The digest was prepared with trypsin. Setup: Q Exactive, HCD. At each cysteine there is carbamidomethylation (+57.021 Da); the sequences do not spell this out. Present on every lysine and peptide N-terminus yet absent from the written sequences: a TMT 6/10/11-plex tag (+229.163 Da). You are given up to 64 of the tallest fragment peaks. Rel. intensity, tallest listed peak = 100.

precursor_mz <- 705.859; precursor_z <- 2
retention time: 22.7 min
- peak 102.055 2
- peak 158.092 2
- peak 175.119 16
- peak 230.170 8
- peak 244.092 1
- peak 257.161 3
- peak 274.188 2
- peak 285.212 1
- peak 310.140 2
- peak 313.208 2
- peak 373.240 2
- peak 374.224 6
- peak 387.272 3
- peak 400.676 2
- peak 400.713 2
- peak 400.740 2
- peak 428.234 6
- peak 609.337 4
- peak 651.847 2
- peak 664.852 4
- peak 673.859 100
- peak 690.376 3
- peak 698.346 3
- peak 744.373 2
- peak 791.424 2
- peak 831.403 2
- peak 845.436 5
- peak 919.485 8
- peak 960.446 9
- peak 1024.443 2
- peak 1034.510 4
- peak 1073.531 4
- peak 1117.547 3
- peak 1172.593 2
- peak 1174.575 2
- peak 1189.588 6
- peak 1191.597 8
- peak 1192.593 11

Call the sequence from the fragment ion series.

The precursor appears at m/z 705.859 with charge 2+; its neutral mass is 1409.703 Da.

y series, C-terminal residue first, counted from water plus a proton (19.018):
y1 175.119: +156.101 = R
y2 274.188: +99.069 = V
y3 387.272: +113.084 = L/I
y? 690.376: +303.104 = a stretch of undetermined residues
y? 791.424: +101.048 = T
y? 919.485: +128.061 = Q
y? 1034.510: +115.025 = D
MH+ minus the last y ion: 376.20 = M(+15.99) with the terminal +229.16

Sequence with mass gaps: M(+15.99)DQT<303.104>LVR. L stands for leucine or isoleucine, which have the same mass.

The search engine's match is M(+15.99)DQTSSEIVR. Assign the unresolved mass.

- SSE: calculated 303.107, observed 303.104
Peptide mass: 1409.702 Da (calculated).

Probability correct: 0.99
Fragment matches: 673.859 (prec-CH4SO++) | 175.119 (y1) | 960.446 (b7-CH4SO) | 919.485 (y8) | 230.170 (intact tag) | 428.234 (b2-CH4SO) | 1034.510 (y9) | 1073.531 (b8-CH4SO) | 690.376 (y6) | 387.272 (y3) | 257.161 (y2-NH3) | 1024.443 (b7) | 158.092 (y1-NH3) | 744.373 (b5-CH4SO) | 1172.593 (b9-CH4SO) | 274.188 (y2) | 791.424 (y7) | 102.055 (imm E) | 831.403 (b6-CH4SO)